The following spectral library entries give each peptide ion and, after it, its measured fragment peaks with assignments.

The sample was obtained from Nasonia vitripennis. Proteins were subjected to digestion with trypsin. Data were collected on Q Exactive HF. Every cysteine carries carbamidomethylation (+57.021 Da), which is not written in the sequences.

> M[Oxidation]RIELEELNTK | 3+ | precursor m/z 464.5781
102.055;420[immonium E]  120.081;23
129.102;90[y1-H2O]  130.050;70
136.075;108  147.112;91[y1]
163.121;67  195.119;90
197.128;103  215.138;65[internal IE-CO]
216.097;46[internal NT]  225.123;45[internal IE-H2O]
227.642;50  228.136;55[internal LN]
230.149;50[y2-H2O]  240.144;46[b2-CH4SO]
241.082;44[internal EE-H2O]  241.639;83
243.133;113[internal IE]  248.160;248[y2]
249.160;103  259.091;44[internal EE]
259.641;68  273.639;132[b4²⁺]
275.179;58  304.142;86[b2]
307.176;24  316.180;19
325.198;22  327.166;26
339.165;49  344.191;21[y3-H2O]
345.176;121[y3-NH3]  353.230;21[b3-CH4SO]
354.165;21  362.202;293[y3]
389.231;61[a3]  417.227;128[b3]
454.275;65  475.287;331[y4]
477.242;159  478.215;123
482.272;249[b4-CH4SO]  485.308;77
518.273;76[a4]  520.766;21
534.759;70  546.269;999[b4]
578.332;19  584.297;22
586.319;153[y5-H2O]  587.315;47
595.357;97[b5-CH4SO]  604.328;462[y5]
631.355;43[a5]  652.328;95
659.353;358[b5]  697.345;78
715.361;226[y6-H2O]  724.396;50[b6-CH4SO]
733.370;362[y6]  788.400;101[b6]
846.452;70[y7]  917.434;59[b7]
ID confidence: 0.99

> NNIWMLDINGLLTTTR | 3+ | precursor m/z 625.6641
129.102;151  136.075;206
143.118;64  147.112;63
159.076;63  159.091;192[immonium W]
175.119;187[y1]  183.113;70
184.071;101  185.164;232
199.180;100[internal LL-CO]  200.138;56[internal NI-CO]
201.122;199[internal LD-CO]  212.066;147[b2-NH3]
213.159;95  215.138;67[internal LT]
217.136;81  227.102;70
227.175;60[internal LL]  228.133;55[internal NI]
229.093;575[b2]  229.117;117[internal LD]
231.097;63  233.165;66
285.156;86[internal ING]  290.131;97[internal WM-CO]
300.167;61  314.179;69[a3]
318.125;97[internal WM]  342.175;410[b3]
360.152;78  377.214;187[y3]
478.261;769[y4]  511.227;68[b4-NH3]
513.261;56  528.256;170[b4]
531.285;64  546.235;106[internal WMLD]
591.345;999[y5]  634.359;64
642.269;72[b5-NH3]  659.294;144[b5]
662.326;99  665.352;60
704.430;148[y6]  755.348;81[b6-NH3]
761.451;367[y7]  765.405;156
772.382;78[b6]  810.448;56
840.450;53  858.473;88[y8-NH3]
875.494;402[y8]  886.462;53
887.405;85[b7]  919.458;55
951.473;71  988.569;54[y9]
1038.515;342  1083.533;60
1085.581;60  1103.601;103[y10]
1171.555;78[b10]  1216.681;65[y11]
ID confidence: 0.99

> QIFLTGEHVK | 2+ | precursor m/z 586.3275
84.045;400[immonium E-H2O]  84.081;383[immonium K-NH3]
86.097;984[immonium L/I]  101.071;617[a1]
102.055;181[immonium E]  104.053;158
110.072;462[immonium H]  120.081;999[immonium F]
129.065;197  129.102;935[y1-H2O]
130.086;625[y1-NH3]  136.075;303
141.065;79  147.112;564[y1]
157.096;209  173.128;77
175.104;474  175.120;232
185.091;274  187.089;215
196.144;284  197.128;272
198.058;879  199.064;173
201.123;83  203.102;420
214.154;662[a2]  224.138;275[b2-H2O]
226.116;77  228.133;156
230.112;140  242.149;343[b2]
262.055;78  278.151;201
279.081;271  372.191;196[b3-NH3]
383.240;123[y3]  388.200;85
399.200;85  406.212;309
446.742;73  475.742;261
505.279;263  524.247;87
546.255;74  554.773;84
568.311;197  569.305;492[y5]
577.317;417[precursor-H2O²⁺]  577.827;331
602.324;86  652.347;231[y6-H2O]
670.351;512[y6]  704.378;82
753.390;211  783.437;397[y7]
784.429;202  840.427;582
891.464;666  892.472;949
930.502;716[y8]  932.493;74
951.459;245  968.481;253
ID confidence: 0.99

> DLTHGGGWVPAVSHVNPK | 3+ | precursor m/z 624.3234
129.102;78[y1-H2O]  130.065;189
136.075;29  141.102;160[internal PA-CO]
147.112;67[y1]  159.091;85[immonium W]
169.097;270[internal PA]  185.165;191
199.179;71  201.122;111[a2]
213.159;32  226.155;31[y2-H2O]
227.175;91  229.117;30[b2]
244.165;179[y2]  258.160;33[internal WV-CO]
268.164;68[internal VPA]  286.153;31[internal WV]
324.163;68[internal VSH]  341.183;73[y6²⁺]
358.205;145[y3]  390.721;30[y7²⁺]
398.690;168  412.684;64[b8²⁺]
426.235;64[y8²⁺]  438.208;70[internal SHVN]
457.278;122[y4]  467.219;84[b4]
474.765;562[y9²⁺]  475.708;64
477.270;57  492.253;104[internal PAVSH]
495.206;26  511.236;31
524.244;63[b5]  537.277;34
538.265;52  581.265;35[b6]
591.325;135[internal PAVSHV]  594.330;113[y5]
596.251;68  638.286;228[b7]
681.366;372[y6]  687.367;28
695.310;76  705.364;208
766.382;51  780.438;293[y7]
794.377;135  796.373;309[a8]
815.463;29  824.366;789[b8]
851.470;241[y8]  895.437;112[a9]
923.433;529[b9]  925.431;35
930.505;27[y9-H2O]  948.524;999[y9]
950.435;82  953.542;195
955.532;29  962.533;92
1021.466;29  1091.524;68[b11]
ID confidence: 0.99

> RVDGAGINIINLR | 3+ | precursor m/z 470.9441
101.071;79  110.071;130
120.081;177  129.102;215
130.086;70  147.113;164
175.118;129[y1]  196.145;37
197.128;159  199.180;999
200.139;155  204.134;170
214.155;32  224.139;65
226.154;82  227.176;168
228.134;131  230.077;102
233.165;34  244.093;121[internal DGA]
244.165;530  257.140;67
285.133;173  302.507;54
305.181;213  329.178;35
341.218;35[internal INI]  355.159;65
357.177;417  357.249;79
371.202;121[b3]  402.244;334[y3]
418.265;114  428.220;32[b4]
431.711;40  443.257;84
481.261;65  487.297;179
499.260;84[b5]  508.266;90
509.254;101  515.330;667[y4]
528.285;88[a6]  529.283;89
531.349;32  556.283;862[b6]
600.381;146  628.412;224[y5]
641.370;147[a7]  659.410;33
669.365;186[b7]  713.416;499
725.419;91  735.348;76
742.456;369[y6]  752.371;65
753.422;65  755.405;35
783.409;304[b8]  826.498;99
863.405;87  868.484;34
885.505;125  976.488;33
ID confidence: 0.99